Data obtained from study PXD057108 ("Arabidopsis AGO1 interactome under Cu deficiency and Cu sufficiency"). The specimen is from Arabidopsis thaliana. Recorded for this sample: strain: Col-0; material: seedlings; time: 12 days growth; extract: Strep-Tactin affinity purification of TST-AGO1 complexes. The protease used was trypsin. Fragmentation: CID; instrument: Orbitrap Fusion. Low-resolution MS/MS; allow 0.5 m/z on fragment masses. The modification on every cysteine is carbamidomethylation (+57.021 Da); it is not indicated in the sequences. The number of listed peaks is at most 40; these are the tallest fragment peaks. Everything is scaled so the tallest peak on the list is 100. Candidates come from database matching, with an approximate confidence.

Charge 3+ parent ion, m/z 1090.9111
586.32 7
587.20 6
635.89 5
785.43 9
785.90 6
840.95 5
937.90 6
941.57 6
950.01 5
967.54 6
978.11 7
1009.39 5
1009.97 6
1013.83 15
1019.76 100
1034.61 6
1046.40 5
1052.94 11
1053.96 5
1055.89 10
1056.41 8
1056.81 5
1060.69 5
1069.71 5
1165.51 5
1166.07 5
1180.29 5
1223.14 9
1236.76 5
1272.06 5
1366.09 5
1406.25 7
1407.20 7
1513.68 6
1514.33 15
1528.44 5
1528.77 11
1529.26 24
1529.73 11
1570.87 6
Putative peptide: SKPETGEVIGVFESLQPSDTDLGAKVPKDVK (90%)
Mass error: +2.6 ppm
Intensity explained: 17%
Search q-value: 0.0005
Stretches of unproven order: S1-K2, P3-Q16, P17-D19, T20-V26, P27-K31
Fragment ions: y5 at 586.32, y12++ at 635.89, y15++ at 785.43, y29++ at 1528.77, y27-H2O++ at 1406.25, y30-H2O+++ at 1055.89, y19++ or y29-NH3+++ at 1013.83